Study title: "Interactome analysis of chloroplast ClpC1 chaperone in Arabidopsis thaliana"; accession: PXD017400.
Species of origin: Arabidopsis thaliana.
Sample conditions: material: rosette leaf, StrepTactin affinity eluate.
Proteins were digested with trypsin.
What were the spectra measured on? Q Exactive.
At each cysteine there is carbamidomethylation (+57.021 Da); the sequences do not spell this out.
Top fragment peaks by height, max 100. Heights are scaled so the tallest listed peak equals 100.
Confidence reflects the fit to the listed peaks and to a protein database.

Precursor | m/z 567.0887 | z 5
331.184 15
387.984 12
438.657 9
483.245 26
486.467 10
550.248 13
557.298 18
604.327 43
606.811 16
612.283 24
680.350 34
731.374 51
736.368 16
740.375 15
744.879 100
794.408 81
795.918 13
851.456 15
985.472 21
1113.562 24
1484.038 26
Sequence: LFEGQNWQQLVEFVKNMKEGGHGR
Conf.: probable
PTMs: none; Chemical formula: C126H191N37O36S; Mass error: +3.5 ppm; Order not shown by the fragments: L1-L10, N16-M17, G20-R24
Annotated peaks: 483.245 is y5; 612.283 is y6; 740.375 is y7; 985.472 is y9; 1113.562 is y10; 606.811 is y11^2; 680.350 is y12^2; 744.879 is y13^2; 794.408 is y14^2; 736.368 is y13-NH3^2